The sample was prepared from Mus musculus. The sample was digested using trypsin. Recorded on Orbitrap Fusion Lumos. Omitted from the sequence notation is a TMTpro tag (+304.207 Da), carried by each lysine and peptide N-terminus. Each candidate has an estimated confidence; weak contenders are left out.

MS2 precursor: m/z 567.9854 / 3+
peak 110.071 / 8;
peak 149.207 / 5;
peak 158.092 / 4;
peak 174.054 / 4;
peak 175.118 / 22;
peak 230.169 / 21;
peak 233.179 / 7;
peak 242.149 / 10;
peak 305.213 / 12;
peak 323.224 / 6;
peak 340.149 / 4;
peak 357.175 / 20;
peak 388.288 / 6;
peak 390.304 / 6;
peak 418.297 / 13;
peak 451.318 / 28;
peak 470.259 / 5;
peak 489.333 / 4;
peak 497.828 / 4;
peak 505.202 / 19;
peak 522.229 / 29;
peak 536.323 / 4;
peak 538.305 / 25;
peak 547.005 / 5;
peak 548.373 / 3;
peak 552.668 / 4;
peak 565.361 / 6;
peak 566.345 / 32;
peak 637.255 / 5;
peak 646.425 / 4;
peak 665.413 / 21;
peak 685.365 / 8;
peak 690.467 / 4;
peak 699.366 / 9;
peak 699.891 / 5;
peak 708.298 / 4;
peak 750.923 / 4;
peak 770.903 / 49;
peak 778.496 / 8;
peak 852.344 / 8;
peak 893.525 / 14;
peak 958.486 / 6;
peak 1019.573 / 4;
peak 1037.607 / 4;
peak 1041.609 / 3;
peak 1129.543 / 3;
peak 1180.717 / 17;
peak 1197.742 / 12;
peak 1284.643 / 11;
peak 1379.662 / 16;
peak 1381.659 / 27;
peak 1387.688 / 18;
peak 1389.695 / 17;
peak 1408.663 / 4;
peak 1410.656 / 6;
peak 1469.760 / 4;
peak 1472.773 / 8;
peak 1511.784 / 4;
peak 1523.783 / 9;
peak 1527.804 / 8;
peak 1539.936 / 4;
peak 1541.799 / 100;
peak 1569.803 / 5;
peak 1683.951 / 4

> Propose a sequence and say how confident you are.
LKGSADW[+31.9898]ER [90%]

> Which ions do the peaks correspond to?
m/z 522.229: y3
m/z 175.118: y1
m/z 505.202: y3-NH3
m/z 1180.717: b6
m/z 418.297: b1
m/z 305.213: cleaved tag
m/z 1284.643: y8
m/z 852.344: y7
m/z 390.304: a1
m/z 637.255: y4
m/z 699.891: b7^2+
m/z 158.092: y1-NH3
m/z 497.828: b4^2+
m/z 708.298: y5

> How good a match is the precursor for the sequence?
Referenced to the computed m/z of 567.9854, the error is +0.1 ppm.

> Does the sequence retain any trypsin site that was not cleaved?
Yes: after K2 (1 in all).

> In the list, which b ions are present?
b1, b4, b6 and b7.

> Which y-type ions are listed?
y1, y3, y4, y5, y7 and y8.